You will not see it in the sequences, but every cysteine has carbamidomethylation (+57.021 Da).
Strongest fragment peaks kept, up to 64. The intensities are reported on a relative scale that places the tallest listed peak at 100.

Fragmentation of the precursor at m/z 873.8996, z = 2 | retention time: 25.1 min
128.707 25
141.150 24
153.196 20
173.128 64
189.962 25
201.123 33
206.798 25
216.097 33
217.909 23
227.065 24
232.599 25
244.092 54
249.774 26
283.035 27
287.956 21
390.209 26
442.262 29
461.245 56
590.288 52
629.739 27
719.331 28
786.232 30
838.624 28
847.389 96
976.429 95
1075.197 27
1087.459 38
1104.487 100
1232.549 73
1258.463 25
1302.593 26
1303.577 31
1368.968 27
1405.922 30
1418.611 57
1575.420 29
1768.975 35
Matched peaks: y3 at 390.209; y4 at 461.245; y5 at 590.288; y6 at 719.331; y7 at 847.389; y8 at 976.429; y9 at 1104.487; y10 at 1232.549; y11 at 1303.577; y12 at 1418.611; b2 at 201.123; y9-NH3 at 1087.459; a2 at 173.128; internal NT at 216.097; internal QD at 244.092
Top hit: SLQDAQQEQEEANTR
How sure: very high, 99%
Next best: -
Modifications: none
Molecular formula: C68H111N23O31
Error: +1.7 ppm
Cleavages seen: 11 of 14
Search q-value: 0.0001
Protein: Cingulin (cgn, A0A671X587)
Protein positions: 742-756
Organism: Sparus aurata
Neutral mass: 1745.785 Da
Order not fixed by the main ion series: S1-L2, N13-R15

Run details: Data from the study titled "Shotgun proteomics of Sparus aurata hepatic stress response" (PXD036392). The biological source of the sample is Sparus aurata. Sample conditions: material: liver; trial: net handling; time: 45 days. Digestion: trypsin. The instrument in this experiment was Q Exactive.